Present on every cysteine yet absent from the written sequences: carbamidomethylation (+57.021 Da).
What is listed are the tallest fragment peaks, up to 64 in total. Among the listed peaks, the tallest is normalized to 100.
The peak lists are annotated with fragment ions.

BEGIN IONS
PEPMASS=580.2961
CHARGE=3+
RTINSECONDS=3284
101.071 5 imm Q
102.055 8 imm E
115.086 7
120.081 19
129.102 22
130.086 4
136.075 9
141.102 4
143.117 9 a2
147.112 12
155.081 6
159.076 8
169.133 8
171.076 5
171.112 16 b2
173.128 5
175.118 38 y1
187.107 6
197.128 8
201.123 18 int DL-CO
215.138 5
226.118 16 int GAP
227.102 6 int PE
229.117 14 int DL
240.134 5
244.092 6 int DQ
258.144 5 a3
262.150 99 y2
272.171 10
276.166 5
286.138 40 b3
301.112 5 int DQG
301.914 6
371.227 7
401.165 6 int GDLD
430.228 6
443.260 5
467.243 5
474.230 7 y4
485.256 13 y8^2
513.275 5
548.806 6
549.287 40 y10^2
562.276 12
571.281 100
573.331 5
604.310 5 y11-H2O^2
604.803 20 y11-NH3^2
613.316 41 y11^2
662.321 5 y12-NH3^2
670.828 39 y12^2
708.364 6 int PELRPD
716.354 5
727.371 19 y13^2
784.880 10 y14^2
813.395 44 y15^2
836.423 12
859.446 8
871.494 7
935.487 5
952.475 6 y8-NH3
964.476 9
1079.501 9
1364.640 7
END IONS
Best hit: IGDLDQGAPELRPDSR, 99%
Mass error: +1.1 ppm
Backbone bonds with an ion: 10 of 15

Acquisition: Cleavage enzyme: trypsin. Instrument used: Q Exactive HF.